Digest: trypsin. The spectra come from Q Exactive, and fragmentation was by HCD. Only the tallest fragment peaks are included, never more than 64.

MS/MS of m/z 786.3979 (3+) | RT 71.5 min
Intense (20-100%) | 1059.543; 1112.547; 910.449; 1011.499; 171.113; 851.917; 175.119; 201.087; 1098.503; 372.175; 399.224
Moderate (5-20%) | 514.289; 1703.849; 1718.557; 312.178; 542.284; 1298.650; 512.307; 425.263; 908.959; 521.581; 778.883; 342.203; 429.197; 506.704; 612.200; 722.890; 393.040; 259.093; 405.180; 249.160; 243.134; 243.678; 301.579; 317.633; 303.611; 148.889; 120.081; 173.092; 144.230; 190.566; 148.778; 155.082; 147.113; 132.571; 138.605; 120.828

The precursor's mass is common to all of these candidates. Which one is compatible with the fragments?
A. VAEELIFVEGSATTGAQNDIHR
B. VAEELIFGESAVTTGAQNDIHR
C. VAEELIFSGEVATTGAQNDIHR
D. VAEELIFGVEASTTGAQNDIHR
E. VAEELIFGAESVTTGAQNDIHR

Option E.

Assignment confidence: 99%
Peaks accounted for:
mz,ion
1059.543,b10
1112.547,y10
910.449,y8
1011.499,y9
171.113,b2
851.917,y16^2
175.119,y1
201.087,internal-AE
372.175,internal-EEL
514.289,a5
1703.849,b17
312.178,y2
542.284,b5
1298.650,y12
425.263,y3
429.197,b4
259.093,internal-EE
405.180,internal-FGAE
243.134,internal-EL
120.081,imm. F
173.092,internal-AE-CO